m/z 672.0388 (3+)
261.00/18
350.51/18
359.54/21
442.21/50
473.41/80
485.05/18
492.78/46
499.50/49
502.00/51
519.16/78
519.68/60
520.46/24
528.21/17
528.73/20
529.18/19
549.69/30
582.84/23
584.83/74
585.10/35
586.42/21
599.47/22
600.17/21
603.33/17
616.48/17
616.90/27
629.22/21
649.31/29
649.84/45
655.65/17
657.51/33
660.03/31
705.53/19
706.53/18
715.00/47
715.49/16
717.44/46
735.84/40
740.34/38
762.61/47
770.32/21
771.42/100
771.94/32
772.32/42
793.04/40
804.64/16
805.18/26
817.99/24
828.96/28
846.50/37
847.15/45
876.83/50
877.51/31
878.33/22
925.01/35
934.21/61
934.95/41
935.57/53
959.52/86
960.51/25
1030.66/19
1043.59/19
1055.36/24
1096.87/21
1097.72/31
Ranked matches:
#1 AGNKGAEAALTALEMINVLK, 99%
Chemical formula: C87H152N24O28S | Precursor error: +0.8 ppm | Share of listed intensity explained: 32% | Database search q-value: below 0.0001 | Protein's organism: Escherichia coli | Residues the ladder does not order: A1-A9, N17-K20
Identified fragments: {"359.54": "y6^2+ or y3", "442.21": "b10^2+", "473.41": "y4", "492.78": "b11^2+", "528.73": "b12^2+", "584.83": "b13^2+", "586.42": "y5", "649.31": "b14^2+ or y12-18^2+", "715.00": "b15^2+", "717.44": "y6", "770.32": "b9", "771.42": "b16^2+", "846.50": "y7", "959.52": "y8", "960.51": "y8 iso1", "1030.66": "y9"}

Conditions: The sample originates from Escherichia coli. Sample details: material: cells. Cleaved with trypsin. The measurements were made on LTQ Orbitrap Elite. Fragments were measured at unit resolution, so match them within 0.5 m/z.